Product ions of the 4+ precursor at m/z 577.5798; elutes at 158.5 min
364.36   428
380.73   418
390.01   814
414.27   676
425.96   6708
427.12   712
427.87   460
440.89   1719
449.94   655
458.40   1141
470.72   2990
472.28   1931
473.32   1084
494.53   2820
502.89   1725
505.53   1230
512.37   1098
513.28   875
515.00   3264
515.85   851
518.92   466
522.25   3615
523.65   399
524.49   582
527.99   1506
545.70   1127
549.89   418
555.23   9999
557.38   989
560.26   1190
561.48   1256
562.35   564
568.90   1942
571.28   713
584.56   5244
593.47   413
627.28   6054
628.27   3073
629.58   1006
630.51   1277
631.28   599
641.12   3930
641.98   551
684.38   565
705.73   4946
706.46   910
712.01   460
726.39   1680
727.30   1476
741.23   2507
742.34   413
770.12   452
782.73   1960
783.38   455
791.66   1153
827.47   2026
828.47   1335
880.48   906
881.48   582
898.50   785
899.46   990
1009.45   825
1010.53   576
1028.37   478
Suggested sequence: [+304.2071]-LK[+304.2071]PGYLEATVDW[+3.9949]FR - 85%; something unlisted - 15%
Modified residues: a TMTpro tag on the N-terminus, a TMTpro tag on K2 and oxidation to kynurenine on W12 | Calculated mass: 2306.2920 Da | Matched intensity: 43% | Bonds covered: 9 of 13 | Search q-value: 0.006 | Protein: Inorganic pyrophosphatase (PPA1, Q15181) | Protein positions: 178-191 | Organism: Homo sapiens | Precursor neutral mass: 2306.290 Da
Assigned peaks: y6^2 (414.27), b2^2 (425.96), y7^2 (449.94), b4^2 (502.89), y3 (512.37), b5^2 (584.56), y4 (627.28), y4 13C (628.27), b6^2 (641.12), b7^2 (705.73), y5 (726.39), b8^2 (741.23), b9-18^2 (782.73), b9^2 (791.66), y6 (827.47), y6 13C (828.47)

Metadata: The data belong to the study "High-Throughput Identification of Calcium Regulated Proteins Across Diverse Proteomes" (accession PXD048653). The biological material was derived from Homo sapiens. Recorded for this sample: strain: HEK293T; material: cell lysate, soluble fraction after heating; treatment: thermal gradient 42-62 °C (PISA); fraction: 3. Digestion was done with trypsin. Data were collected with CID fragmentation on Orbitrap Eclipse. Fragment tolerance: 0.5 m/z.